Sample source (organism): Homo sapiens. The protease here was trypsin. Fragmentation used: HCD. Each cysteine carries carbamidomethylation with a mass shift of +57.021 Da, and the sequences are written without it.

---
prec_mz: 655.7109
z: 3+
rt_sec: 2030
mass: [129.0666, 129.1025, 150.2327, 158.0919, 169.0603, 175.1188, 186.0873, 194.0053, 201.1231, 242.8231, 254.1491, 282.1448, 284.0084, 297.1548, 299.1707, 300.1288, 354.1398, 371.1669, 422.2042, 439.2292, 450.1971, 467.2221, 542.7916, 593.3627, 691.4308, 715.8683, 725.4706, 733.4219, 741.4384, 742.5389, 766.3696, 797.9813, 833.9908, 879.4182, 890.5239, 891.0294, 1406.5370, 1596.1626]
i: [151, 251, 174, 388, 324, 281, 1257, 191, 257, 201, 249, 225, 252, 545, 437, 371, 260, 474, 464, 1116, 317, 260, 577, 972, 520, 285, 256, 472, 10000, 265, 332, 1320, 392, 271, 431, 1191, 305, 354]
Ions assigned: y14^2 = 741.44, y15^2 = 797.98, b2 = 186.09, y11^2 = 593.36, internal-PAQ = 297.15, y6 = 691.43, b4 = 371.17, internal-NAL = 299.17, y17^2 = 890.52, a2 = 158.09, b3 = 300.13, b2-NH3 = 169.06, y1 = 175.12, b4-NH3 = 354.14, b5-NH3 = 467.22, internal-AG = 129.07
Hits:
* GQNALPAQPAGLRPPKPPR - very likely
Modified residues: none | Formula: C87H145N29O23 | Share of listed intensity explained: 68% | From protein: DnaJ homolog subfamily B member 6 (DNAJB6, O75190) | Residues: 246-264 | Order not fixed by the main ion series: G1-Q2, P6-Q8, P9-R13, P14-P18